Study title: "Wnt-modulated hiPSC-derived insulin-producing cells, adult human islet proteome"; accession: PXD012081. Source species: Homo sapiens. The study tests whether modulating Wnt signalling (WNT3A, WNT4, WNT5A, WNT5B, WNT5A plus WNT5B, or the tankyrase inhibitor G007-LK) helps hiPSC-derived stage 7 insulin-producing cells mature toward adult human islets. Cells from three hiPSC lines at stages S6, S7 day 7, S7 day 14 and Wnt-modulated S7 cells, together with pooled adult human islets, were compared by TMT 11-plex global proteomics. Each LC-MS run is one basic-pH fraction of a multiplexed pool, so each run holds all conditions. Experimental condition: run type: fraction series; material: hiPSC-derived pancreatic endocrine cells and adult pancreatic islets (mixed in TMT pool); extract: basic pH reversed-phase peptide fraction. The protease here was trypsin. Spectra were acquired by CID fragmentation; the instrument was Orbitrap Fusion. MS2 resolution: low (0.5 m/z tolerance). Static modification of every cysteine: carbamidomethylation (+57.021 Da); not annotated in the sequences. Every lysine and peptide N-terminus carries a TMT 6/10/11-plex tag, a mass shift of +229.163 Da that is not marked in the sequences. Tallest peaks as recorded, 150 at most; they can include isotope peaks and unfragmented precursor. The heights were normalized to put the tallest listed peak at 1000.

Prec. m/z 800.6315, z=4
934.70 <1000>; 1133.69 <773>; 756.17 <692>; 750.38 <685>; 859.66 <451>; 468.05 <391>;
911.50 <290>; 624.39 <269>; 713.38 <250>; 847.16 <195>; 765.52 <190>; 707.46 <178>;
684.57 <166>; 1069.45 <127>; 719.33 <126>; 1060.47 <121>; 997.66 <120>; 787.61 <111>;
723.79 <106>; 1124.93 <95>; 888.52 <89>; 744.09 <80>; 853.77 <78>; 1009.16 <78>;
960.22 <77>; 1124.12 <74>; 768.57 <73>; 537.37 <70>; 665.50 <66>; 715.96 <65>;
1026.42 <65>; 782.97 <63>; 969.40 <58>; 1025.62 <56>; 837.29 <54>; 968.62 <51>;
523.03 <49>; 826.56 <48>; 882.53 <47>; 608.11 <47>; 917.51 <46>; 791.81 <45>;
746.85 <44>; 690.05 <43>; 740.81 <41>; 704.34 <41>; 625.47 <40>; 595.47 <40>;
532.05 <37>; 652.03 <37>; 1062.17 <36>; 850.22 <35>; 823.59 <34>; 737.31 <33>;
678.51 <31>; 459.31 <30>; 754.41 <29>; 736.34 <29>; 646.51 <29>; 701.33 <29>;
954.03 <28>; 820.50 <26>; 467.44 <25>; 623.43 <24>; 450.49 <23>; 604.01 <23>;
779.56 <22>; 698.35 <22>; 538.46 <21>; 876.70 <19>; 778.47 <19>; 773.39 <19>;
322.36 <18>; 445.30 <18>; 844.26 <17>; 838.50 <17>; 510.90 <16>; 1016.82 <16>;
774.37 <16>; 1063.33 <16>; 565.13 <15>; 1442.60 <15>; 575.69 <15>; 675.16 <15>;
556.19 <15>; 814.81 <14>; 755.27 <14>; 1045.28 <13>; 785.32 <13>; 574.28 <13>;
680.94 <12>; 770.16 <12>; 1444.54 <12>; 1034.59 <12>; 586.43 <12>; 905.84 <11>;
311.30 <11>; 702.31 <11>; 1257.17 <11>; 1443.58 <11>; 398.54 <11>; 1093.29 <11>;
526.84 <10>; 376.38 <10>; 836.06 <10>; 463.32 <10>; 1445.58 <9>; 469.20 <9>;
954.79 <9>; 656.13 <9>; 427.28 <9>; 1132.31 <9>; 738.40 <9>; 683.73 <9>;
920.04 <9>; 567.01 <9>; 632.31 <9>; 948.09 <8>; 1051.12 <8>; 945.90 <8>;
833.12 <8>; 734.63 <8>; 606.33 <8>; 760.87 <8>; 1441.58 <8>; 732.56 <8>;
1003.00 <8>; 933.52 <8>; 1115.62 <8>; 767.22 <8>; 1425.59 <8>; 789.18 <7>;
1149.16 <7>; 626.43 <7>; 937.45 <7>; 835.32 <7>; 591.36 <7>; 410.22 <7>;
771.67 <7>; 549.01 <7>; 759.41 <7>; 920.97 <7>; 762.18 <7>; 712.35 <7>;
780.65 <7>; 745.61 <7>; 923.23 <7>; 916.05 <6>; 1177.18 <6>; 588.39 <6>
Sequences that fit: {"EHANDQQHIQVYEN(deam)GGSQPNVSSQFR": "85%", "EHANDQQHIQVYENGGSQ(deam)PNVSSQFR": "5%"}
These differ only in where the modification sits.
Modifications: deamidation on N14; Matched intensity: 55%; Protein: Testis-expressed protein 10 (TEX10, Q9NXF1); Protein positions: 271-296; Order taken from the database: E1-I9, Q10-V11, P19-N20, Q24-R26
Fragment annotation (top candidate): y(3) 450.49, y(8)^2 468.05, y(9)^2 532.05, y(4) 537.37, y(4) iso1 538.46, y(11)^2 604.01, y(5) 624.39, y(5) iso1 625.47, b(9)^2 652.03, b(16)^3 684.57, y(13)^2 690.05, y(6) 723.79, y(14)^2 754.41, b(18)^3 756.17, b(11)^2 765.52, b(5)-NH3 779.56, b(5)-NH3 iso1 780.65, b(12)^2 847.16, b(21)^3 859.66, b(13)^2 911.50, y(8) 934.70, b(14)^2 969.40, b(16)^2 1026.42, b(17)^2 1069.45, b(18)-H2O^2 1124.93, b(18)^2 1133.69